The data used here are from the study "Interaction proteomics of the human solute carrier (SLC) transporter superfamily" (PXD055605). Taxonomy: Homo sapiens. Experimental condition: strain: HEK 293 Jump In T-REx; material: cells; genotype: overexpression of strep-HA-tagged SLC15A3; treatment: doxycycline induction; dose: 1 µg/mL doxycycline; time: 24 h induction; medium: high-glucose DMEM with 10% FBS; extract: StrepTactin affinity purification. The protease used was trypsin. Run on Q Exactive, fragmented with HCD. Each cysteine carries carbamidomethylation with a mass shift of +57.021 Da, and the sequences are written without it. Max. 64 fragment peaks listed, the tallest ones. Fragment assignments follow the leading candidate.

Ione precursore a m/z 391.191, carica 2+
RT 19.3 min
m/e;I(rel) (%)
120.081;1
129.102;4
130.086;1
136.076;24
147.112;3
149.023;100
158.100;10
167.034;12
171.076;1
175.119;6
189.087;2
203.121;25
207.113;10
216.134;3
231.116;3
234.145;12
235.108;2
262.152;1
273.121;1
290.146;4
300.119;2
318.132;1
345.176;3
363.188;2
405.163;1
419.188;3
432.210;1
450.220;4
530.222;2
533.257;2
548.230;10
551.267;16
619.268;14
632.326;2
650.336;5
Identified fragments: {"y1-H2O+": 129.102, "y1-NH3+": 130.086, "y1+": 147.112, "a2+": 203.121, "y2-H2O+": 216.134, "b2+": 231.116, "y2+": 234.145, "internal-TSE-H2O": 300.119, "internal-TSE": 318.132, "y3-H2O+": 345.176, "y3+": 363.188, "internal-TSES": 405.163, "y4-H2O+": 432.210, "y4+": 450.220, "b5-H2O+": 530.222, "y5-H2O+": 533.257, "y5+": 551.267, "y6-H2O+": 632.326, "y6+": 650.336}
Best hit: MVTSESK
Assignment confidence: very high
Modifications: none; Molecular formula: C31H56N8O13S; Bonds covered: 6 of 6; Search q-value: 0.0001; Precursor neutral mass: 780.367 Da